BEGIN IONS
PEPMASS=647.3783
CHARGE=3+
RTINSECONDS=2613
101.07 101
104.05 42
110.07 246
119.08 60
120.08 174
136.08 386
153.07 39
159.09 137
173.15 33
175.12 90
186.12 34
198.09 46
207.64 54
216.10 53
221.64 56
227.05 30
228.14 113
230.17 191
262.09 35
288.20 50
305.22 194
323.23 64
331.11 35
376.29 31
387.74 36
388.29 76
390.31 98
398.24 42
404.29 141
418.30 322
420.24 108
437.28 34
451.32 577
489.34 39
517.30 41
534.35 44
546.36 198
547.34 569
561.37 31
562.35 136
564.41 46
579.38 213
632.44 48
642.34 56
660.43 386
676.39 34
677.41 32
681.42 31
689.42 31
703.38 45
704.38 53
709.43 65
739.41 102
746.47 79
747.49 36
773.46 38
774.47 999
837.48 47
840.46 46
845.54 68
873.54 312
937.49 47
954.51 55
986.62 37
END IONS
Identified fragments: 451.32 y1+, 579.38 y2+, 739.41 y3+, 840.46 y4+, 954.51 y5+, 418.30 b1+, 547.34 b2+, 660.43 b3+, 774.47 b4+, 873.54 b5+, 986.62 b6+, 561.37 y2-H2O+, 562.35 y2-NH3+, 937.49 y5-NH3+, 390.31 a1+, 632.44 a3+, 746.47 a4+, 198.09 internal-NT-H2O, 216.10 internal-NT, 228.14 internal-IN, 262.09 internal-TC[Carbamidomethyl], 101.07 immonium Q, 305.22 cleaved tag
Candidate sequences:
1) [TMTpro]-IEINVLNTC[Carbamidomethyl]QK[TMTpro] (confidence 99%)
Mass error: +3.8 ppm
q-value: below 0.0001
Protein's organism: Mus musculus
Precursor neutral mass: 1939.113 Da
Stretches of unproven order: none

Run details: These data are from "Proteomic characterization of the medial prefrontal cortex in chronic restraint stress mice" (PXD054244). In terms of species, the sample is from Mus musculus. The sample: material: medial prefrontal cortex. The digesting enzyme was trypsin. Spectra were acquired on Orbitrap Fusion Lumos.